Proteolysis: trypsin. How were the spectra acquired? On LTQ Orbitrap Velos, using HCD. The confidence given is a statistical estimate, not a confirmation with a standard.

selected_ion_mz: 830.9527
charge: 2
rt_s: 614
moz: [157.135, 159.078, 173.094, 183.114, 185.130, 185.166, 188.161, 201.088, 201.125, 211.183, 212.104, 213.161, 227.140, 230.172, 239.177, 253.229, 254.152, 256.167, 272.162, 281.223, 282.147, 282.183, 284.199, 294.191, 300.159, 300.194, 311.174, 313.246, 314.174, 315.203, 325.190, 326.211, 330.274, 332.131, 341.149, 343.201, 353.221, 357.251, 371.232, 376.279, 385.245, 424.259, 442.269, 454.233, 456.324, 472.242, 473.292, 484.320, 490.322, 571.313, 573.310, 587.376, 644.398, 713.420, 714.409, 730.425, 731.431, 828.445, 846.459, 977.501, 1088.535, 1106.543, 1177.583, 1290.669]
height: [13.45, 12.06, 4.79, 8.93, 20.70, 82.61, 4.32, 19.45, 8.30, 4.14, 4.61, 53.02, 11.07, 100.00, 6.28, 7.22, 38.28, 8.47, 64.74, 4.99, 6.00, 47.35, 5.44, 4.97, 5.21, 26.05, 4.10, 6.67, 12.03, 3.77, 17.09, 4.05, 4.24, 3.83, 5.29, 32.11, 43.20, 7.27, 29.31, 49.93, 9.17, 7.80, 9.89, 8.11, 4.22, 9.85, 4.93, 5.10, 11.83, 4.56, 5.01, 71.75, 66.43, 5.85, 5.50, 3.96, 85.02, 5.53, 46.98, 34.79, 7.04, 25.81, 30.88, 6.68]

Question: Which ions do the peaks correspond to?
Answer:
376.28 y1
490.32 y2
587.38 y3
644.40 y4
731.43 y5
846.46 y6
977.50 y7
1106.54 y8
1177.58 y9
1290.67 y10
213.16 b2
300.19 b3
371.23 b4
484.32 b5
473.29 y2-NH3
713.42 y5-H2O
714.41 y5-NH3
828.45 y6-H2O
1088.54 y8-H2O
282.18 b3-H2O
353.22 b4-H2O
185.17 a2
456.32 a5
157.14 internal-AL-CO
159.08 internal-SA
173.09 internal-AE-CO
183.11 internal-IS-H2O
185.13 internal-AL
201.09 internal-AE
201.13 internal-IS
212.10 internal-PN
254.15 internal-ISA-H2O
256.17 internal-ALA
272.16 internal-ISA
314.17 internal-LAE
332.13 internal-AEM
343.20 internal-SALA
385.25 internal-ISAL
230.17 tag ion

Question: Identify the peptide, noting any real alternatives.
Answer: VISALAEMDSGPNK(+229.16) (99%)

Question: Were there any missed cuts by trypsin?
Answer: The peptide contains none.

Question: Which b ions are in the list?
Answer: b2, b3, b4 and b5.

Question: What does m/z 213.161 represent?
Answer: The peak at m/z 213.161 belongs to b2, i.e. the first 2 residues (VI), charge 1+.